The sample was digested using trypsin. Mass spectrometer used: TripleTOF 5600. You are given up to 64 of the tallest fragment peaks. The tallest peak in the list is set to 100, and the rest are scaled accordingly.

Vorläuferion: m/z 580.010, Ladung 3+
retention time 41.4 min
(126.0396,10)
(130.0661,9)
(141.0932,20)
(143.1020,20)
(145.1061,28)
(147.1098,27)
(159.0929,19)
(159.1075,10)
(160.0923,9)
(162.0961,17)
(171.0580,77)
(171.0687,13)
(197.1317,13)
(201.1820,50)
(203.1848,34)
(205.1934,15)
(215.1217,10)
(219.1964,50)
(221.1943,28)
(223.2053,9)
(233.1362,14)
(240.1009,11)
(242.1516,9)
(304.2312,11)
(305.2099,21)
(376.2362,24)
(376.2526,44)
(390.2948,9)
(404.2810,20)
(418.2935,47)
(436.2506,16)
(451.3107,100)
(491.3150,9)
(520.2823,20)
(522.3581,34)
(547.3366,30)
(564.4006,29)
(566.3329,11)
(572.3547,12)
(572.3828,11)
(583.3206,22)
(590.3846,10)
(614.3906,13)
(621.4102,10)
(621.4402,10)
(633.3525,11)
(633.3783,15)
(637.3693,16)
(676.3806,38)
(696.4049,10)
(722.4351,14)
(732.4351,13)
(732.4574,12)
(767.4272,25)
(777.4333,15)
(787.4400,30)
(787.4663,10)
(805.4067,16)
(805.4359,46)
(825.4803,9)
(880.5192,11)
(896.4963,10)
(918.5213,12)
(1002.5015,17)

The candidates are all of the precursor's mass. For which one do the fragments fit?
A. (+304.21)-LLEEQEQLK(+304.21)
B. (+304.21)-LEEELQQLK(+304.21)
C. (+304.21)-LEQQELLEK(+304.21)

Result: B, (+304.21)-LEEELQQLK(+304.21).

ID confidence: near certain
Marked peaks:
y1 451.3107
b1 418.2935
b4 805.4359
b3 676.3806
b2 547.3366
y2 564.4006
cleaved tag 305.2099
b5 918.5213
a1 390.2948